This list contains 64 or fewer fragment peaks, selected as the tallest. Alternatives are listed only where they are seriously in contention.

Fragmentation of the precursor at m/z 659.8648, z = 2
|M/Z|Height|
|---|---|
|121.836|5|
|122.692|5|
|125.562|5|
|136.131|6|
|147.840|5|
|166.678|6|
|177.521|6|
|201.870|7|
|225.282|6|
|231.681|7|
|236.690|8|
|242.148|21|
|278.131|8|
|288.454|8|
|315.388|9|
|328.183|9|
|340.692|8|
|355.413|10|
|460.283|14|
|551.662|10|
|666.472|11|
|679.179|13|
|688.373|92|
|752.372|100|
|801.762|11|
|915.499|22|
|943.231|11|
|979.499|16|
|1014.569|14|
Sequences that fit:
1. VIDRFDRLER 0.60
Observed mass: 1317.715 Da
Fragment ions: 688.373 is y5; 328.183 is b3

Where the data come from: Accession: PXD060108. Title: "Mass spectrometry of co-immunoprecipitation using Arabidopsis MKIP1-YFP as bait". The material is from Arabidopsis thaliana. Recorded for this sample: strain: Col-0; extract: anti-YFP co-immunoprecipitate. Cleavage enzyme: trypsin. Mass spectrometer: Q Exactive. Charge deconvolution was applied to those fragments whose charge was readable.